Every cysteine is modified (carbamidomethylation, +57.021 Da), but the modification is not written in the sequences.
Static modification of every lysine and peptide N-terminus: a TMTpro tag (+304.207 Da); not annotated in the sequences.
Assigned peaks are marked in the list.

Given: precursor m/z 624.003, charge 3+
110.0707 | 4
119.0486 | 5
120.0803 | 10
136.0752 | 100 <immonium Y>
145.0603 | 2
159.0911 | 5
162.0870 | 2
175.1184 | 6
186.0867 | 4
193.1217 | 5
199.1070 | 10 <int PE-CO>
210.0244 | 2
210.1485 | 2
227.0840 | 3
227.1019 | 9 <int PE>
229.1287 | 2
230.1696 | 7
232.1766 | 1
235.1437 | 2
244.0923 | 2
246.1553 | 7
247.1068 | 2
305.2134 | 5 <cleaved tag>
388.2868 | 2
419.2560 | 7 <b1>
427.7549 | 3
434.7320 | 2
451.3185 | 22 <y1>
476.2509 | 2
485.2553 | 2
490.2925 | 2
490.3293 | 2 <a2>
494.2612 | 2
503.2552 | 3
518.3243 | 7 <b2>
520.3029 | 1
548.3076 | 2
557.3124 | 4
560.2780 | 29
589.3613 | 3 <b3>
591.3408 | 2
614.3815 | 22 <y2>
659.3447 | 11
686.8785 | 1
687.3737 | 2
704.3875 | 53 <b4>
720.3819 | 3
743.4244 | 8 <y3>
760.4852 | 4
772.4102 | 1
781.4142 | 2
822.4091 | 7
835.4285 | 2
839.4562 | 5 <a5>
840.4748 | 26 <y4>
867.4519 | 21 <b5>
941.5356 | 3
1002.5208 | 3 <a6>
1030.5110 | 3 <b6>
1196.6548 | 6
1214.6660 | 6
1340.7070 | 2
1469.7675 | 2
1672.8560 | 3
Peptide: NVADYYPEYK
Conf.: 99%
Modifications: only the fixed ones | Formula: C75[13C]14H130N14[15N]4O25 | Bond coverage: 9 of 9 | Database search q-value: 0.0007 | From protein: ATPase H+ transporting V0 subunit D1 (Atp6v0d1, F7FFW7) | Protein positions: 328-337 | Protein's organism: Rattus norvegicus | Observed mass: 1868.987 Da | Order taken from the database: none

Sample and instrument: The sample was prepared from Rattus norvegicus. Photo-proximity labeling with antibody-conjugated flavin photocatalysts was used in live primary rat neurons to biotinylate and recover proteins near the GluA1 subunit of AMPA receptors. Enriched proteins were quantified by TMT multiplexed proteomics to find interactors, leading to a calcium sensor involved in homeostatic plasticity. Antibody-directed photo-proximity biotinylation in live neurons, streptavidin enrichment, digestion, TMT labelling and fractionation; nanoLC C18 120 min gradient on Orbitrap Exploris 480 with FAIMS (-50/-57/-64 V), positive DDA, HCD. Sample conditions: material: primary neurons. Peptides were produced with trypsin as the protease. The instrument was Orbitrap Exploris 480. Charge deconvolution was applied to those fragments whose charge was readable.